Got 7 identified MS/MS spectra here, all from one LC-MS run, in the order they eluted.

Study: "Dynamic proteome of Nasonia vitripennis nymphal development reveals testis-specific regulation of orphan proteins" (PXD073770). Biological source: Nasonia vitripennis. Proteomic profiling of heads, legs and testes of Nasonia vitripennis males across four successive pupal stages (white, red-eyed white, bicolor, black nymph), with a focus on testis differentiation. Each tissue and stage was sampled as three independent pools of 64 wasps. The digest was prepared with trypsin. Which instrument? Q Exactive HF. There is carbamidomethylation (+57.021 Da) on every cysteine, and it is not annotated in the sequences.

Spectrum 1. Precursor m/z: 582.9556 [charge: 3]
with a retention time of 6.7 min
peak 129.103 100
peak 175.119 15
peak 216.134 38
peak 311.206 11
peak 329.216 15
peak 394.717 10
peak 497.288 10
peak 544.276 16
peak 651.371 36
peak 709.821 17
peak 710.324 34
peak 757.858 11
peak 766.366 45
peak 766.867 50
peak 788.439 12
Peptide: SKLSEDSPDHPKNHR
Estimated probability: 90%
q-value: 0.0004
Protein match: Uncharacterized protein (A0A7M7H9V9)
Position in protein: 1970-1984
Neutral mass: 1745.845 Da
Peak assignments:
peak 129.103 100 [unknown]
peak 175.119 15 [y1]
peak 216.134 38 [b2]
peak 311.206 11 [b3-H2O]
peak 329.216 15 [b3]
peak 394.717 10 [y6^2+]
peak 497.288 10 [unknown]
peak 544.276 16 [y9^2+]
peak 651.371 36 [y5]
peak 709.821 17 [y12^2+]
peak 710.324 34 [unknown]
peak 757.858 11 [y13-NH3^2+]
peak 766.366 45 [y13^2+]
peak 766.867 50 [y13^2+ iso1]
peak 788.439 12 [y6]

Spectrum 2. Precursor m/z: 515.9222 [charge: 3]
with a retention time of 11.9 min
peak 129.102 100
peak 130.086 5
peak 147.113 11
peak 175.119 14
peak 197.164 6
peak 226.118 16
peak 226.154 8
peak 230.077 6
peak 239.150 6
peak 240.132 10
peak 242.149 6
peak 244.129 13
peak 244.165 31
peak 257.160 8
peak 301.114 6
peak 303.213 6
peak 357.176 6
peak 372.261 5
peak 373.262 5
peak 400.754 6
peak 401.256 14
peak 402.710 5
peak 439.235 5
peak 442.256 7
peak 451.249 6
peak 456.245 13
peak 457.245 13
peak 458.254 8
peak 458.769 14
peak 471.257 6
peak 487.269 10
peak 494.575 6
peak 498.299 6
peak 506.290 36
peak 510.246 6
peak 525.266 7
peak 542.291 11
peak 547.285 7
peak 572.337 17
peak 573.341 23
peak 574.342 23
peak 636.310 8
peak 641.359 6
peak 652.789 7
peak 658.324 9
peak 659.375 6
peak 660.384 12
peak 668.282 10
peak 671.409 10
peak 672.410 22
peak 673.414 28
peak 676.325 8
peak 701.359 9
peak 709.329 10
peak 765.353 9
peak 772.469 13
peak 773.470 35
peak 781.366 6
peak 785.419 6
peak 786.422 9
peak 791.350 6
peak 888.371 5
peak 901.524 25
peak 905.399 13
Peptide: KINDAVNDEDREK
Estimated probability: 90%
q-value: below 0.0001
Neutral mass: 1544.745 Da
Peak assignments:
peak 129.102 100 [y1-H2O]
peak 130.086 5 [y1-NH3]
peak 147.113 11 [y1]
peak 175.119 14 [unknown]
peak 197.164 6 [unknown]
peak 226.118 16 [unknown]
peak 226.154 8 [unknown]
peak 230.077 6 [unknown]
peak 239.150 6 [unknown]
peak 240.132 10 [unknown]
peak 242.149 6 [unknown]
peak 244.129 13 [unknown]
peak 244.165 31 [unknown]
peak 257.160 8 [unknown]
peak 301.114 6 [unknown]
peak 303.213 6 [unknown]
peak 357.176 6 [unknown]
peak 372.261 5 [unknown]
peak 373.262 5 [unknown]
peak 400.754 6 [unknown]
peak 401.256 14 [unknown]
peak 402.710 5 [unknown]
peak 439.235 5 [unknown]
peak 442.256 7 [unknown]
peak 451.249 6 [unknown]
peak 456.245 13 [unknown]
peak 457.245 13 [unknown]
peak 458.254 8 [unknown]
peak 458.769 14 [unknown]
peak 471.257 6 [b4]
peak 487.269 10 [unknown]
peak 494.575 6 [unknown]
peak 498.299 6 [unknown]
peak 506.290 36 [unknown]
peak 510.246 6 [precursor-NH3^3+]
peak 525.266 7 [b5-NH3]
peak 542.291 11 [b5]
peak 547.285 7 [y4]
peak 572.337 17 [unknown]
peak 573.341 23 [unknown]
peak 574.342 23 [unknown]
peak 636.310 8 [unknown]
peak 641.359 6 [b6]
peak 652.789 7 [y11^2+]
peak 658.324 9 [y5-H2O]
peak 659.375 6 [unknown]
peak 660.384 12 [unknown]
peak 668.282 10 [unknown]
peak 671.409 10 [unknown]
peak 672.410 22 [unknown]
peak 673.414 28 [unknown]
peak 676.325 8 [y5]
peak 701.359 9 [unknown]
peak 709.329 10 [y12^2+]
peak 765.353 9 [unknown]
peak 772.469 13 [unknown]
peak 773.470 35 [unknown]
peak 781.366 6 [unknown]
peak 785.419 6 [unknown]
peak 786.422 9 [unknown]
peak 791.350 6 [y6]
peak 888.371 5 [y7-NH3]
peak 901.524 25 [unknown]
peak 905.399 13 [y7]
Looks chimeric with: YRGM(ox)GSIEAM(ox)DRK, 3+, precursor 515.91. Ions: 303.213 (y2) | 636.310 (y5) | 668.282 (b6) | 765.353 (y6) | 781.366 (b7)

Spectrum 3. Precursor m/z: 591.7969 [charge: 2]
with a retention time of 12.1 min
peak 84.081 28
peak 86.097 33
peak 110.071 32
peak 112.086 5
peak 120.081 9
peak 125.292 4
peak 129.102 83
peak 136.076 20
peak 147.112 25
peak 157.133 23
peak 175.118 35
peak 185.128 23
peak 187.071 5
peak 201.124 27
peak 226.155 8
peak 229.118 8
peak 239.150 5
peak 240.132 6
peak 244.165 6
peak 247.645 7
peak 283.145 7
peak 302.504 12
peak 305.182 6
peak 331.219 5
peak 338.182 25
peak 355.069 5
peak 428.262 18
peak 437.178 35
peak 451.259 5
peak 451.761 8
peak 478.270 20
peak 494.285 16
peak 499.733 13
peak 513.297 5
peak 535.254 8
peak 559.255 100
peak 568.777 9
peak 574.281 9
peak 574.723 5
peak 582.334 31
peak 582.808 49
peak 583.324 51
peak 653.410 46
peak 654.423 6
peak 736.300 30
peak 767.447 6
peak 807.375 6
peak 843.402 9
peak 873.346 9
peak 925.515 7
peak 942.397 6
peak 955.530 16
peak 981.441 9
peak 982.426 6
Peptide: LASSASGDRYR
Estimated probability: 99%
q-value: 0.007
Protein match: Replication protein A subunit (A0A7M7PZZ0)
Position in protein: 31-41
Neutral mass: 1181.579 Da
Peak assignments:
peak 84.081 28 [unknown]
peak 86.097 33 [imm(L/I)]
peak 110.071 32 [unknown]
peak 112.086 5 [imm(R-NH3)]
peak 120.081 9 [unknown]
peak 125.292 4 [unknown]
peak 129.102 83 [unknown]
peak 136.076 20 [imm(Y)]
peak 147.112 25 [unknown]
peak 157.133 23 [a2]
peak 175.118 35 [y1]
peak 185.128 23 [b2]
peak 187.071 5 [unknown]
peak 201.124 27 [unknown]
peak 226.155 8 [unknown]
peak 229.118 8 [unknown]
peak 239.150 5 [unknown]
peak 240.132 6 [unknown]
peak 244.165 6 [a3]
peak 247.645 7 [unknown]
peak 283.145 7 [unknown]
peak 302.504 12 [unknown]
peak 305.182 6 [unknown]
peak 331.219 5 [unknown]
peak 338.182 25 [y2]
peak 355.069 5 [unknown]
peak 428.262 18 [unknown]
peak 437.178 35 [unknown]
peak 451.259 5 [unknown]
peak 451.761 8 [unknown]
peak 478.270 20 [unknown]
peak 494.285 16 [y3]
peak 499.733 13 [y9^2+]
peak 513.297 5 [unknown]
peak 535.254 8 [y10^2+]
peak 559.255 100 [unknown]
peak 568.777 9 [unknown]
peak 574.281 9 [b7]
peak 574.723 5 [unknown]
peak 582.334 31 [unknown]
peak 582.808 49 [unknown]
peak 583.324 51 [unknown]
peak 653.410 46 [unknown]
peak 654.423 6 [unknown]
peak 736.300 30 [unknown]
peak 767.447 6 [unknown]
peak 807.375 6 [y7-NH3]
peak 843.402 9 [unknown]
peak 873.346 9 [unknown]
peak 925.515 7 [unknown]
peak 942.397 6 [unknown]
peak 955.530 16 [unknown]
peak 981.441 9 [y9-NH3]
peak 982.426 6 [unknown]

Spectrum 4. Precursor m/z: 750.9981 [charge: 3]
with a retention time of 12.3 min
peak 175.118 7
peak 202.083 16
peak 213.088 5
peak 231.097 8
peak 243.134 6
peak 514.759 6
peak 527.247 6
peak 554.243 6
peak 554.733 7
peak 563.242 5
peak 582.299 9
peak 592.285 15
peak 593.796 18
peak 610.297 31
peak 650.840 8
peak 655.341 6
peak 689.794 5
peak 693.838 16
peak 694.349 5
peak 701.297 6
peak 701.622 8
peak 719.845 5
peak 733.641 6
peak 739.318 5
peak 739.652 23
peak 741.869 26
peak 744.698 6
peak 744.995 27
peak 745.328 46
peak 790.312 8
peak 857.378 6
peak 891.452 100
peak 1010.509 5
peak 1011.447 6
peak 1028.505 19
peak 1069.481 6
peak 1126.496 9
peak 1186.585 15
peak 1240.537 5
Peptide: QTEKEEEHNGPDSDKHEEL
Estimated probability: 90%
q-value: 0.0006
Neutral mass: 2249.972 Da
Peak assignments:
peak 175.118 7 [unknown]
peak 202.083 16 [unknown]
peak 213.088 5 [b2-NH3]
peak 231.097 8 [unknown]
peak 243.134 6 [y2-H2O]
peak 514.759 6 [unknown]
peak 527.247 6 [y4]
peak 554.243 6 [b9-H2O^2+]
peak 554.733 7 [b9-NH3^2+]
peak 563.242 5 [b9^2+]
peak 582.299 9 [unknown]
peak 592.285 15 [unknown]
peak 593.796 18 [unknown]
peak 610.297 31 [unknown]
peak 650.840 8 [unknown]
peak 655.341 6 [y5]
peak 689.794 5 [unknown]
peak 693.838 16 [unknown]
peak 694.349 5 [unknown]
peak 701.297 6 [unknown]
peak 701.622 8 [unknown]
peak 719.845 5 [unknown]
peak 733.641 6 [unknown]
peak 739.318 5 [unknown]
peak 739.652 23 [unknown]
peak 741.869 26 [unknown]
peak 744.698 6 [unknown]
peak 744.995 27 [precursor-H2O^3+]
peak 745.328 46 [b6]
peak 790.312 8 [b14-NH3^2+]
peak 857.378 6 [unknown]
peak 891.452 100 [unknown]
peak 1010.509 5 [unknown]
peak 1011.447 6 [b8]
peak 1028.505 19 [unknown]
peak 1069.481 6 [y9]
peak 1126.496 9 [y10]
peak 1186.585 15 [unknown]
peak 1240.537 5 [y11]

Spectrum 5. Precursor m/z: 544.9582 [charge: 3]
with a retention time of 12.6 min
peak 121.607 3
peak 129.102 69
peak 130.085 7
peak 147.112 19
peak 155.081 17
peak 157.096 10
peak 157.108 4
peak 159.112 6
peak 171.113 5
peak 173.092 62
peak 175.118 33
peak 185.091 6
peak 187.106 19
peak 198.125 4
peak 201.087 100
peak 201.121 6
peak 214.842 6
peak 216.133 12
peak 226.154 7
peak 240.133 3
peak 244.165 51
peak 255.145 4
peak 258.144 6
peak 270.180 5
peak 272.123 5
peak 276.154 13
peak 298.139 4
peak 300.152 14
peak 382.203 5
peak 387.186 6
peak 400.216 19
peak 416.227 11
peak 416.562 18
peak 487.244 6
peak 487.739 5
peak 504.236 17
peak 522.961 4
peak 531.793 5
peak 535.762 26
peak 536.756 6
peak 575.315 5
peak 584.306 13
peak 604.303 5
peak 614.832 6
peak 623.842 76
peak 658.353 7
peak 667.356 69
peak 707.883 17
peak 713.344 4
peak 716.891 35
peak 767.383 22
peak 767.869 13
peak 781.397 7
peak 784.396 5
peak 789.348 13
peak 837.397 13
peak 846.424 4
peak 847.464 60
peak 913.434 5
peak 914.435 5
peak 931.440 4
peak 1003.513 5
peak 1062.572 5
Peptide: AEVSPSSKPYSQKPK
Estimated probability: 99%
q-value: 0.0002
Neutral mass: 1631.853 Da
Peak assignments:
peak 121.607 3 [unknown]
peak 129.102 69 [y1-H2O]
peak 130.085 7 [y1-NH3]
peak 147.112 19 [y1]
peak 155.081 17 [unknown]
peak 157.096 10 [int. SP-CO]
peak 157.108 4 [unknown]
peak 159.112 6 [int. VS-CO]
peak 171.113 5 [unknown]
peak 173.092 62 [a2]
peak 175.118 33 [unknown]
peak 185.091 6 [int. SP]
peak 187.106 19 [int. VS]
peak 198.125 4 [int. SK-H2O]
peak 201.087 100 [b2]
peak 201.121 6 [unknown]
peak 214.842 6 [unknown]
peak 216.133 12 [int. SK]
peak 226.154 7 [y2-H2O]
peak 240.133 3 [unknown]
peak 244.165 51 [y2]
peak 255.145 4 [unknown]
peak 258.144 6 [unknown]
peak 270.180 5 [unknown]
peak 272.123 5 [int. SPS]
peak 276.154 13 [unknown]
peak 298.139 4 [unknown]
peak 300.152 14 [b3]
peak 382.203 5 [unknown]
peak 387.186 6 [b4]
peak 400.216 19 [int. PSSK]
peak 416.227 11 [unknown]
peak 416.562 18 [unknown]
peak 487.244 6 [unknown]
peak 487.739 5 [unknown]
peak 504.236 17 [unknown]
peak 522.961 4 [unknown]
peak 531.793 5 [y9^2+]
peak 535.762 26 [unknown]
peak 536.756 6 [unknown]
peak 575.315 5 [y10^2+]
peak 584.306 13 [unknown]
peak 604.303 5 [int. PYSQK]
peak 614.832 6 [y11-H2O^2+]
peak 623.842 76 [y11^2+]
peak 658.353 7 [y12-H2O^2+]
peak 667.356 69 [y12^2+]
peak 707.883 17 [y13-H2O^2+]
peak 713.344 4 [unknown]
peak 716.891 35 [y13^2+]
peak 767.383 22 [unknown]
peak 767.869 13 [unknown]
peak 781.397 7 [unknown]
peak 784.396 5 [unknown]
peak 789.348 13 [unknown]
peak 837.397 13 [unknown]
peak 846.424 4 [unknown]
peak 847.464 60 [y7]
peak 913.434 5 [unknown]
peak 914.435 5 [unknown]
peak 931.440 4 [unknown]
peak 1003.513 5 [unknown]
peak 1062.572 5 [unknown]

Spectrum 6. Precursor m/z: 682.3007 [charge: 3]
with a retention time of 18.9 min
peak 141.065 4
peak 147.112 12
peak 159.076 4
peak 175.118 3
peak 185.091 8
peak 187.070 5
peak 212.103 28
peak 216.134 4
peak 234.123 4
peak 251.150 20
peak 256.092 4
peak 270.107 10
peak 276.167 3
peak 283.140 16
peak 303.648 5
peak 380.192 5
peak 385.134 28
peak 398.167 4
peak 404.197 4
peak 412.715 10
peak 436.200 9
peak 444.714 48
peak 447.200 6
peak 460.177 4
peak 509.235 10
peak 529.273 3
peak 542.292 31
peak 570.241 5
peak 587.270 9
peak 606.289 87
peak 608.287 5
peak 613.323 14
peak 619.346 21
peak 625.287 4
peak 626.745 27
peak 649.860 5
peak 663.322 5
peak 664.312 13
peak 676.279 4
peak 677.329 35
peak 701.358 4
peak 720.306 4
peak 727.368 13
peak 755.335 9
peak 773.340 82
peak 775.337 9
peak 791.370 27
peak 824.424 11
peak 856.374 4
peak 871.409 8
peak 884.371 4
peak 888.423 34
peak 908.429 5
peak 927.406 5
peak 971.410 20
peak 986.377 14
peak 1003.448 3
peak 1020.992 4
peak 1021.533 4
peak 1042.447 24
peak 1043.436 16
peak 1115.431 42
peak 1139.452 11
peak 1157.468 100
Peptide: ADSVREDPGDDPNAPSM(ox)GAK
Estimated probability: 99%
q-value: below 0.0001
Protein match: Bifunctional glutamate/proline--tRNA ligase (A0A7M7QFY7)
Position in protein: 1647-1666
Neutral mass: 2043.880 Da
Peak assignments:
peak 141.065 4 [unknown]
peak 147.112 12 [y1]
peak 159.076 4 [a2]
peak 175.118 3 [unknown]
peak 185.091 8 [int. PS]
peak 187.070 5 [b2]
peak 212.103 28 [int. PN]
peak 216.134 4 [unknown]
peak 234.123 4 [unknown]
peak 251.150 20 [unknown]
peak 256.092 4 [b3-H2O]
peak 270.107 10 [int. DPG]
peak 276.167 3 [unknown]
peak 283.140 16 [int. PNA]
peak 303.648 5 [y6^2+]
peak 380.192 5 [int. PNAP]
peak 385.134 28 [int. DPGD]
peak 398.167 4 [int. DPNA]
peak 404.197 4 [y4-H2O]
peak 412.715 10 [y9-CH4SO^2+]
peak 436.200 9 [y9-NH3^2+]
peak 444.714 48 [y9^2+]
peak 447.200 6 [unknown]
peak 460.177 4 [unknown]
peak 509.235 10 [y5]
peak 529.273 3 [b5]
peak 542.292 31 [y6-CH4SO]
peak 570.241 5 [b11-H2O^2+]
peak 587.270 9 [unknown]
peak 606.289 87 [y6]
peak 608.287 5 [unknown]
peak 613.323 14 [unknown]
peak 619.346 21 [unknown]
peak 625.287 4 [unknown]
peak 626.745 27 [unknown]
peak 649.860 5 [unknown]
peak 663.322 5 [unknown]
peak 664.312 13 [unknown]
peak 676.279 4 [b13-NH3^2+]
peak 677.329 35 [y7]
peak 701.358 4 [unknown]
peak 720.306 4 [b14^2+]
peak 727.368 13 [y8-CH4SO]
peak 755.335 9 [b7-H2O]
peak 773.340 82 [b7]
peak 775.337 9 [unknown]
peak 791.370 27 [y8]
peak 824.424 11 [y9-CH4SO]
peak 856.374 4 [unknown]
peak 871.409 8 [y9-NH3]
peak 884.371 4 [unknown]
peak 888.423 34 [y9]
peak 908.429 5 [unknown]
peak 927.406 5 [b9]
peak 971.410 20 [unknown]
peak 986.377 14 [unknown]
peak 1003.448 3 [y10]
peak 1020.992 4 [unknown]
peak 1021.533 4 [unknown]
peak 1042.447 24 [b10]
peak 1043.436 16 [unknown]
peak 1115.431 42 [unknown]
peak 1139.452 11 [b11-H2O]
peak 1157.468 100 [b11]

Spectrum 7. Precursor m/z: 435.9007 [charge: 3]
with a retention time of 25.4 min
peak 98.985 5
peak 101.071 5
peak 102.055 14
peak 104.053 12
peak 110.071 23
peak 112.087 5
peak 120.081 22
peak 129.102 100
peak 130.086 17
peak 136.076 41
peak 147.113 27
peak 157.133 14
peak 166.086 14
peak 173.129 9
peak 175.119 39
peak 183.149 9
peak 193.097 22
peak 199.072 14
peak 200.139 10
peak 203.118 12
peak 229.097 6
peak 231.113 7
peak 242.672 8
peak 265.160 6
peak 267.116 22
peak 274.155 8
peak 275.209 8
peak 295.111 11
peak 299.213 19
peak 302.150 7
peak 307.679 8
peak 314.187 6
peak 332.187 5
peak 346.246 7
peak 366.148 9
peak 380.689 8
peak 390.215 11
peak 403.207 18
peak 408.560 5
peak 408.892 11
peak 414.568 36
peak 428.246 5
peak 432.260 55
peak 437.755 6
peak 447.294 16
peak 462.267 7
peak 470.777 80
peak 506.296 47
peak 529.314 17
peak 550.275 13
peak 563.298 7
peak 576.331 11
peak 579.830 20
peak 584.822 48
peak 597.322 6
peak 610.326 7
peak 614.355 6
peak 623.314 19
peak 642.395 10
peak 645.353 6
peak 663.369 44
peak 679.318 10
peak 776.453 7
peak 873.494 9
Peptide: M(ox)FAPTKPWRR
Estimated probability: 99%
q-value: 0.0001
Protein match: Large ribosomal subunit protein uL4 C-terminal domain-containing protein (100114585, A0A7M7G9F4)
Position in protein: 103-112
Neutral mass: 1304.680 Da
Peak assignments:
peak 98.985 5 [unknown]
peak 101.071 5 [unknown]
peak 102.055 14 [unknown]
peak 104.053 12 [imm(M)]
peak 110.071 23 [unknown]
peak 112.087 5 [imm(R-NH3)]
peak 120.081 22 [imm(F)]
peak 129.102 100 [unknown]
peak 130.086 17 [unknown]
peak 136.076 41 [unknown]
peak 147.113 27 [unknown]
peak 157.133 14 [unknown]
peak 166.086 14 [unknown]
peak 173.129 9 [unknown]
peak 175.119 39 [y1]
peak 183.149 9 [unknown]
peak 193.097 22 [unknown]
peak 199.072 14 [unknown]
peak 200.139 10 [unknown]
peak 203.118 12 [unknown]
peak 229.097 6 [unknown]
peak 231.113 7 [b2-CH4SO]
peak 242.672 8 [unknown]
peak 265.160 6 [unknown]
peak 267.116 22 [a2]
peak 274.155 8 [unknown]
peak 275.209 8 [unknown]
peak 295.111 11 [b2]
peak 299.213 19 [unknown]
peak 302.150 7 [b3-CH4SO]
peak 307.679 8 [y4^2+]
peak 314.187 6 [y7^3+]
peak 332.187 5 [unknown]
peak 346.246 7 [unknown]
peak 366.148 9 [b3]
peak 380.689 8 [unknown]
peak 390.215 11 [unknown]
peak 403.207 18 [unknown]
peak 408.560 5 [unknown]
peak 408.892 11 [unknown]
peak 414.568 36 [precursor-CH4SO^3+]
peak 428.246 5 [unknown]
peak 432.260 55 [unknown]
peak 437.755 6 [unknown]
peak 447.294 16 [unknown]
peak 462.267 7 [y7-NH3^2+]
peak 470.777 80 [y7^2+]
peak 506.296 47 [y8^2+]
peak 529.314 17 [unknown]
peak 550.275 13 [unknown]
peak 563.298 7 [unknown]
peak 576.331 11 [unknown]
peak 579.830 20 [y9^2+]
peak 584.822 48 [unknown]
peak 597.322 6 [y4-NH3]
peak 610.326 7 [unknown]
peak 614.355 6 [y4]
peak 623.314 19 [unknown]
peak 642.395 10 [unknown]
peak 645.353 6 [unknown]
peak 663.369 44 [unknown]
peak 679.318 10 [unknown]
peak 776.453 7 [unknown]
peak 873.494 9 [unknown]
Looks chimeric with: KFGVPLSETAKK, 3+, precursor 435.59. Ions: 147.113 (y1) | 275.209 (y2) | 346.246 (y3) | 432.260 (b4) | 447.294 (y4) | 529.314 (b5) | 576.331 (y5) | 642.395 (b6) | 663.369 (y6) | 776.453 (y7)